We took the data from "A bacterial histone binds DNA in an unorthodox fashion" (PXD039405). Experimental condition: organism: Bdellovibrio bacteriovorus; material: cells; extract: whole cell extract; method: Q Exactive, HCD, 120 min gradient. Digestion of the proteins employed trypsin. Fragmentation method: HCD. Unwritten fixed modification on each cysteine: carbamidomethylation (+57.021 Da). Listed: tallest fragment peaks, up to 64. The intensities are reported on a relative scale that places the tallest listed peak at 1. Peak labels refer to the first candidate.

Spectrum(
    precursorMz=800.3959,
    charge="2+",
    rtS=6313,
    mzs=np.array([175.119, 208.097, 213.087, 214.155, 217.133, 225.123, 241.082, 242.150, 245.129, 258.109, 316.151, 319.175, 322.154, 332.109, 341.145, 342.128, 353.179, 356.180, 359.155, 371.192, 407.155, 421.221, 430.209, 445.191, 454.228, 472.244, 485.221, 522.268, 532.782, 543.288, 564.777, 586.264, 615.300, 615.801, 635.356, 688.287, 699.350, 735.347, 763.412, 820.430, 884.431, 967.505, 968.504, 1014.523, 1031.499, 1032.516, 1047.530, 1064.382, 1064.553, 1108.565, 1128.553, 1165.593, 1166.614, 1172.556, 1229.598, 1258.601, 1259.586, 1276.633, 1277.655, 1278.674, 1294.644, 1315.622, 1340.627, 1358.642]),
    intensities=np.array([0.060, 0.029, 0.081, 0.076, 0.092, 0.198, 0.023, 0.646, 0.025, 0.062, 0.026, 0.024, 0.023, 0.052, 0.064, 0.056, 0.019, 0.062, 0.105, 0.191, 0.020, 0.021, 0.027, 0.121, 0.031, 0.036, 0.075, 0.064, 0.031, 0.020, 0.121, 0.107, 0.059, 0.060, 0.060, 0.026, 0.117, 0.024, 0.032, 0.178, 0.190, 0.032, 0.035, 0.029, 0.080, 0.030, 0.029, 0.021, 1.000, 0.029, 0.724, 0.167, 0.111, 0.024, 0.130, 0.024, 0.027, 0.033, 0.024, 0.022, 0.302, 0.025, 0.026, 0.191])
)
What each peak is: y1 175.119 | y2 322.154 | y3 485.221 | y4 586.264 | y5 699.350 | y7 884.431 | y8 1031.499 | y9 1128.553 | y9^2 564.777 | y10 1229.598 | y10^2 615.300 | y11 1358.642 | b2 242.150 | b3 371.192 | b4 472.244 | b9 1014.523 | y3-CH4SO 421.221 | y4-CH4SO 522.268 | y5-CH4SO 635.356 | y6-CH4SO 763.412 | y7-CH4SO 820.430 | y8-CH4SO 967.505 | y9-CH4SO 1064.553 | y9-CH4SO^2 532.782 | y10-CH4SO 1165.593 | y11-CH4SO 1294.644 | y11-H2O 1340.627 | y12-NH3^2 735.347 | b2-NH3 225.123 | b3-H2O 353.179 | b4-H2O 454.228 | a2 214.155 | internal PF-CO 217.133 | internal PF 245.129 | internal QE 258.109 | internal QET-H2O 341.145 | internal QET 359.155 | internal PFGQ 430.209 | y10^2 iso1 615.801 | y8-CH4SO iso1 968.504
Candidates, best first:
1) LQETPFGQLTYM[+15.9949]R (confidence 99%)
Modifications: oxidation on M12
Calculated monoisotopic mass: 1598.7763 Da
Precursor mass error: +0.6 ppm
Intensity explained: 85%
Cleavages seen: 10 of 12
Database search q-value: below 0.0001
Protein match: Elongation factor G 2 (fusA2, Q6MP77)
Position in protein: 318-330
Observed mass: 1598.777 Da